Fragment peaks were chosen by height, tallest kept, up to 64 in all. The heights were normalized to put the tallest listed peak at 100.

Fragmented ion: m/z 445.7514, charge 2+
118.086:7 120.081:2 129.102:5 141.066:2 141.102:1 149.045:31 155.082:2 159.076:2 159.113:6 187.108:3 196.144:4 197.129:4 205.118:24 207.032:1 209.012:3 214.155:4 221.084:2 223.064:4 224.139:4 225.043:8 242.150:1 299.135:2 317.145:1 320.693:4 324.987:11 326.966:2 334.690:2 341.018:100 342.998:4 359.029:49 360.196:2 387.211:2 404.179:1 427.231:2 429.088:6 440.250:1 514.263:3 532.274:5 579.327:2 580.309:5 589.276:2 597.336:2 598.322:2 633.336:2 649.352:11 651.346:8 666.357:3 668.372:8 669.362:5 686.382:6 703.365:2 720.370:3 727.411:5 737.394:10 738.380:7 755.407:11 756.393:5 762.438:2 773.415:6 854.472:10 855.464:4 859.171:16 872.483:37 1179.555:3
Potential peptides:
- QLKSGTASV, 0.99
Chemical formula: C37H67N11O14
Precursor mass error: +1.5 ppm
Share of listed intensity explained: 22%
Backbone bonds with an ion: 4 of 8
Measured neutral mass: 889.488 Da
Residues whose order the peaks leave open: K3-A7
Explained peaks:
mz,ion
118.086,y1
187.108,y2-18
205.118,y2
214.155,a2
224.139,b2-18
242.150,b2
317.145,internal SGTA
334.690,b7-18^2+
387.211,b8^2+
440.250,b4-17
597.336,b6-18
598.322,b6-17
649.352,y7
668.372,b7-18
669.362,b7-17
686.382,b7
755.407,b8-18
756.393,b8-17
762.438,y8
773.415,b8

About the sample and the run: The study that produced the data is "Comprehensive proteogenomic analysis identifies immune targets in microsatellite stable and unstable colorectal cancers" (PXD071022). The sample material stems from Homo sapiens. The sample: material: primary tumor tissue (large intestine); clinical group: colorectal adenocarcinoma; extract: HLA class I peptides (W6/32 immunoprecipitation). No protease step here; the peptides were measured undigested. Spectra from Orbitrap Ascend.